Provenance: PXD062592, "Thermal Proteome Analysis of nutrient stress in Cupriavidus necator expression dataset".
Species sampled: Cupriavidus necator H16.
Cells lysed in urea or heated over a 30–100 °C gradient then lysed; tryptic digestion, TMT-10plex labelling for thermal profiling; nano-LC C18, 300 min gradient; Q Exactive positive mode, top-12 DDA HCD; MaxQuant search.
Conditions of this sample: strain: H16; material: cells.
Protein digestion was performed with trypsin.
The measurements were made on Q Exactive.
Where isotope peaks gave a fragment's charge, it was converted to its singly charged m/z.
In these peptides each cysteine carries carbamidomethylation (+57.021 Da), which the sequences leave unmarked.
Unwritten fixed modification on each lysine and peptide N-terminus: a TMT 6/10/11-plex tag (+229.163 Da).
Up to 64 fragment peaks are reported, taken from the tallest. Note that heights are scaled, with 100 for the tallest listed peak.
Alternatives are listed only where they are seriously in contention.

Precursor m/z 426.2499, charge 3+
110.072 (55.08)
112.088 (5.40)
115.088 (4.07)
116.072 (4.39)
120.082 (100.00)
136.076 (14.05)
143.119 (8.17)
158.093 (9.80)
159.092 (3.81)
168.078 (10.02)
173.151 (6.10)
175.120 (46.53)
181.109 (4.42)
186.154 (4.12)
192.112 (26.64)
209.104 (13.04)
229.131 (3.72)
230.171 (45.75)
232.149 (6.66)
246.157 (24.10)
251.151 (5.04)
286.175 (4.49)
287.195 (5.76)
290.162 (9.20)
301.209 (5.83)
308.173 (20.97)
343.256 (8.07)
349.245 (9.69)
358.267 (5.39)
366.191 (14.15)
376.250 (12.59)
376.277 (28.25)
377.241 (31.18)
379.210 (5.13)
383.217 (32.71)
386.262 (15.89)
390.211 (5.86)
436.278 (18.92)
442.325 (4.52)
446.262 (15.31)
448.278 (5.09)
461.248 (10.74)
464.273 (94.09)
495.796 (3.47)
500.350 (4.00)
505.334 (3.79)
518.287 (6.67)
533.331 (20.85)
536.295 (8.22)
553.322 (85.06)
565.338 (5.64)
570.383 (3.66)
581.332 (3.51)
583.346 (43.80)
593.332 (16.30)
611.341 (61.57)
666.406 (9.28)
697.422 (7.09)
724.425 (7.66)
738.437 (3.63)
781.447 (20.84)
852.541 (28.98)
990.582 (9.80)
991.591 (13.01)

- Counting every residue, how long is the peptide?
  Its length is 9 residues.

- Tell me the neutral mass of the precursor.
  Multiplying (m/z − 1.00728) by 3 gives a neutral mass of 1275.728 Da.

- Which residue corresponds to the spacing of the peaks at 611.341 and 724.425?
  They sit 113.084 apart, and that matches leucine or isoleucine (L/I) (residue mass 113.084).

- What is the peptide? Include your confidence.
  FSFIGLHAR (secure)

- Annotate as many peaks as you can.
  175.120 y1+
246.157 y2+
383.217 y3+
192.112 y3++
553.322 y5+
666.406 y6+
377.241 b1+
464.273 b2+
611.341 b3+
724.425 b4+
781.447 b5+
158.093 y1-NH3+
229.131 y2-NH3+
366.191 y3-NH3+
536.295 y5-NH3+
446.262 b2-H2O+
593.332 b3-H2O+
349.245 a1+
436.278 a2+
583.346 a3+
181.109 int(HA-CO)
209.104 int(HA)
251.151 int(LH)
308.173 int(GLH)
379.210 int(GLHA)
110.072 imm. H
112.088 imm. R-NH3
120.082 imm. F
230.171 cleaved tag

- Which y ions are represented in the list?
  y1, y2, y3, y5 and y6.

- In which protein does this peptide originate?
  Anthranilate synthase component 1 (trpE, Q0K6I3), residues 62 to 70.

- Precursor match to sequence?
  Theoretical m/z 426.2503; mass error -0.9 ppm.

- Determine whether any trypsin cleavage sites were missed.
  Missed sites: 0.